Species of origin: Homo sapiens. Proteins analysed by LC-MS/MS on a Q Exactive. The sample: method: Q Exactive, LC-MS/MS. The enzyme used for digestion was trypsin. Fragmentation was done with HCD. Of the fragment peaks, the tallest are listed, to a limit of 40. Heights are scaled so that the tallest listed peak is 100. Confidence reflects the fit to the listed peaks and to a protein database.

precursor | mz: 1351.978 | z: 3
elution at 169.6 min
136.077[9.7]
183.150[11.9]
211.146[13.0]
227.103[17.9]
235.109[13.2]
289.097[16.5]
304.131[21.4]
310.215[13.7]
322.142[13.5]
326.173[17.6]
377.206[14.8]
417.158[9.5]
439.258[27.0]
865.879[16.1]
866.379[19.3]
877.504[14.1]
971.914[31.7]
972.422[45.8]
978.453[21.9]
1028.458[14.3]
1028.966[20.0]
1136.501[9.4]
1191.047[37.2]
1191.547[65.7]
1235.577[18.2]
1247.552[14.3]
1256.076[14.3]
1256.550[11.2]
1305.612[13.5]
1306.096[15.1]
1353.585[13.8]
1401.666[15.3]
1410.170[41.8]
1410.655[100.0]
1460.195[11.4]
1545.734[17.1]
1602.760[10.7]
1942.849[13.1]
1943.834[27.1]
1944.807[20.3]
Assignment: YASIC[+57.0215]QQN[+0.9840]GLVPIVEPEVIPDGDHDLEHC[+57.0215]QYVTEK
Certainty: likely, 65%
Close rivals: YASIC[+57.0215]Q[+0.9840]QNGLVPIVEPEVIPDGDHDLEHC[+57.0215]QYVTEK, long shot, 10%; YASIC[+57.0215]QQ[+0.9840]NGLVPIVEPEVIPDGDHDLEHC[+57.0215]QYVTEK, long shot, 10%
Localization is not certain.
From protein: Fructose-bisphosphate aldolase B (ALDOB, P05062); Location: 174-208; Species: Homo sapiens
Fragment assignments (top candidate): 136.077 imm. Y, 235.109 b(2), 304.131 b(3)-H2O, 310.215 int(LVP), 322.142 b(3), 326.173 int(VEP), 377.206 y(3), 417.158 int(C[+57.0215]QQ), 439.258 int(PIVE), 865.879 y(14)(2+), 866.379 y(14)(2+) iso1, 971.914 y(16)(2+), 972.422 y(16)(2+) iso1, 1028.458 y(17)(2+), 1028.966 y(17)(2+) iso1, 1136.501 b(10), 1191.047 y(20)(2+), 1191.547 y(20)(2+) iso1, 1235.577 b(11), 1401.666 y(24)-NH3(2+), 1410.170 y(24)(2+), 1942.849 y(16)